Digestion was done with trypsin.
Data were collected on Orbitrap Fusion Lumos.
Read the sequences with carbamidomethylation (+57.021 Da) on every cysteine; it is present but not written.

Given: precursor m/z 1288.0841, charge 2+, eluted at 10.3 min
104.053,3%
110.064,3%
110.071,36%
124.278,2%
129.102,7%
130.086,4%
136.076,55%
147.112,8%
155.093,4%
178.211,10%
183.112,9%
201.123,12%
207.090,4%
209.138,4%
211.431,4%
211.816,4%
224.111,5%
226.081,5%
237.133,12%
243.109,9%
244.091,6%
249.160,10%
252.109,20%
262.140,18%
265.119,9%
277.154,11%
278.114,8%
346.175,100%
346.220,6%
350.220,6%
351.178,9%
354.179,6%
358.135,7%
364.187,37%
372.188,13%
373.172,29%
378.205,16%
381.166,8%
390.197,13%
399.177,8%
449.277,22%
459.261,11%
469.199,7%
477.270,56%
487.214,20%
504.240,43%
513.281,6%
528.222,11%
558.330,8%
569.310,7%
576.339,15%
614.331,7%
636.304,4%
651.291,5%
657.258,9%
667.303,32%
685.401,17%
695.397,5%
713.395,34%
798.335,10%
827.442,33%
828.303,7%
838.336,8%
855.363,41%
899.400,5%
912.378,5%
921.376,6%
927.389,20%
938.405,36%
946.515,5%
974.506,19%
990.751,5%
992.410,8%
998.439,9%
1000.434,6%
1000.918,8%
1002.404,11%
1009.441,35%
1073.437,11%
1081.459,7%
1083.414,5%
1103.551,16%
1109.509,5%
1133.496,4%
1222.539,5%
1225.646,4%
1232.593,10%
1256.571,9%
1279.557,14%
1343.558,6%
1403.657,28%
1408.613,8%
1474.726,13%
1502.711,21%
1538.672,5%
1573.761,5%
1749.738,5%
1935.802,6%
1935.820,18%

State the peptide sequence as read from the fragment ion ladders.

With a charge of 2+, the precursor at m/z 1288.0841 amounts to 2574.154 Da as a neutral molecule.

For the y series, read from the C-terminus and start from water plus a proton (19.018):
y1 147.112: +128.094 = K
y2 262.140: +115.028 = D
y3 390.197: +128.057 = Q
y4 504.240: +114.043 = N
y5 667.303: +163.063 = Y
y6 798.335: +131.032 = M
y7 855.363: +57.028 = G
y8 1002.404: +147.041 = M(+15.99)
y9 1073.437: +71.033 = A
y ion 1343.558: +270.121 = an unread stretch
Remainder from the last y ion to MH+: 1231.60 = an unread stretch

Stepping through the b ions from the N-terminus, beginning from a proton (1.007):
b2 201.123: +200.116 = a mass that would fit L/I + S, or T + V
b3 364.187: +163.064 = Y
b4 477.270: +113.083 = L/I
b5 576.339: +99.069 = V
b6 713.395: +137.056 = H
b7 827.442: +114.047 = N
b8 974.506: +147.064 = F
b9 1103.551: +129.045 = E
b10 1232.593: +129.042 = E
b ion 1403.657: +171.064 = a mass that would fit G + N
b ion 1502.711: +99.054 = V
b ion 1573.761: +71.050 = A

These steps get as far as <200.116>YLVHNFEE<171.064>VAM[+15.9949]GMYNQDK, leaving the gaps open. L = Leu or Ile.

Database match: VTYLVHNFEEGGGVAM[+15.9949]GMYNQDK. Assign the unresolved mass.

200.116 Da is VT, whose residues add up to 200.116.
171.064 Da is GGG, whose residues add up to 171.064.
Its calculated mass is 2574.152 Da, and the precursor gives 2574.154.

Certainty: 99%
What each peak is: b3-H2O (346.175) | b4 (477.270) | Imm-Y (136.076) | y4 (504.240) | y7 (855.363) | b3 (364.187) | y8-CH4SO (938.405) | Imm-H (110.071) | y9-CH4SO (1009.441) | b6 (713.395) | b7 (827.442) | y5 (667.303) | y3-NH3 (373.172) | b13 (1403.657) | a4 (449.277) | b14 (1502.711) | y4-NH3 (487.214) | internal HN (252.109) | b8 (974.506) | y18-CH4SO (1935.820) | y2 (262.140) | a6 (685.401) | b9 (1103.551) | b5 (576.339) | precursor-NH3^2 (1279.557) | y3-H2O (372.188) | y3 (390.197) | a14 (1474.726) | internal VH (237.133) | b2 (201.123) | internal YL (277.154) | y8 (1002.404) | internal HNFE (528.222) | b4-H2O (459.261) | y9 (1073.437) | internal YL-CO (249.160) | b10 (1232.593) | y6 (798.335) | internal NQ (243.109) | b2-H2O (183.112) | internal VHN (351.178) | internal TY (265.119) | y1 (147.112) | y7-NH3 (838.336) | y14-CH4SO (1408.613) | internal YN (278.114) | b5-H2O (558.330) | internal HNF (399.177) | internal NQD (358.135) | y1-H2O (129.102) | y13 (1343.558) | internal LVH (350.220) | internal QD (244.091) | internal YLVH (513.281) | b15 (1573.761) | a8 (946.515) | b11-H2O^2 (636.304) | internal VH-CO (209.138) | y1-NH3 (130.086) | Imm-M (104.053)